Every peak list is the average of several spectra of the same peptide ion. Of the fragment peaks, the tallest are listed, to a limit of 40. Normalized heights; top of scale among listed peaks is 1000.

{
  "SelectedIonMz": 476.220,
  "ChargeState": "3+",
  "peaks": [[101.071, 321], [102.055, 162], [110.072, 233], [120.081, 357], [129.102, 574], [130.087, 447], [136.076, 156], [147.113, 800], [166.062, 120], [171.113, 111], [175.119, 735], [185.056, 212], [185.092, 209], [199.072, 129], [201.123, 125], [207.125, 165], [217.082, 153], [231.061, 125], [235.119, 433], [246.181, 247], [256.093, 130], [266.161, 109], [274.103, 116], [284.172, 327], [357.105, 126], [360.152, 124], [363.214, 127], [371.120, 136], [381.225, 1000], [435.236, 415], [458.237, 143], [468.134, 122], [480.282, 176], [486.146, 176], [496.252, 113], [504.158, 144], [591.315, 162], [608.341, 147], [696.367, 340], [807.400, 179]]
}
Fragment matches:
147.113: y_1
284.172: y_2
381.225: y_3
496.252: y_4
696.367: y_6
231.061: b_2
504.158: b_5
129.102: y_1-H2O
130.087: y_1-NH3
266.161: y_2-H2O
363.214: y_3-H2O
807.400: y_7-NH3
357.105: b_4-H2O
486.146: b_5-H2O
199.072: int. SE-H2O
201.123: int. SL
207.125: int. PH-CO
217.082: int. SE
235.119: int. PH
256.093: int. GSE-H2O
274.103: int. GSE
101.071: immonium Q
102.055: immonium E
110.072: immonium H
Likeliest peptide: N(+0.98)N(+0.98)GSEVQSLDPHK
Reliability: 0.99
Molecular formula: C58H91N17O25 | Explained intensity: 65% | Organism: Escherichia coli

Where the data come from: Sample origin: Escherichia coli. Frag. method: HCD.